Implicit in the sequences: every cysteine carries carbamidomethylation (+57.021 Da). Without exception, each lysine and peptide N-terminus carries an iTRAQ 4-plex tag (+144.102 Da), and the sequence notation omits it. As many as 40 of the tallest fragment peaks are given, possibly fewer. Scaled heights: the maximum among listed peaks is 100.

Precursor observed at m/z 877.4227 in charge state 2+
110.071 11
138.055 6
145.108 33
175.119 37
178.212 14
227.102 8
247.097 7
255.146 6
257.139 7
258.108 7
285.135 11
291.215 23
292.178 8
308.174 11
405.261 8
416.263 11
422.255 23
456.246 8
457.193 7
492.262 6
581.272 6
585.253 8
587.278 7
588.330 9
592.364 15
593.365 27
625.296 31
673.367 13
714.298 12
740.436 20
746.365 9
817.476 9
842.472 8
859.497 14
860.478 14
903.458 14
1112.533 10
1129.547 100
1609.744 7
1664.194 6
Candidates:
1. YTTDPETEQELQR	0.99
Mods: only the fixed ones; Calculated mass: 1752.8288 Da; Share of listed intensity explained: 49%; Bond coverage: 6 of 12; Precursor neutral mass: 1752.831 Da; Residues the ladder does not order: T2-D4, P5-E6, T7-E8, Q9-E10, L11-Q12
Ion assignments:
* 1129.547 = y9
* 175.119 = y1
* 145.108 = whole tag
* 625.296 = b4
* 903.458 = y7
* 673.367 = y5
* 714.298 = int(PETEQE)
* 416.263 = y3
* 308.174 = b1
* 1112.533 = y9-NH3
* 585.253 = int(PETEQ)
* 457.193 = int(PETE)
* 492.262 = b3-H2O

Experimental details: The biological source of the sample is Mus musculus. Sample conditions: material: sperm; itraq mix: Cmtm4 knockout and wild type. Protease: trypsin. Spectrometer: Q Exactive.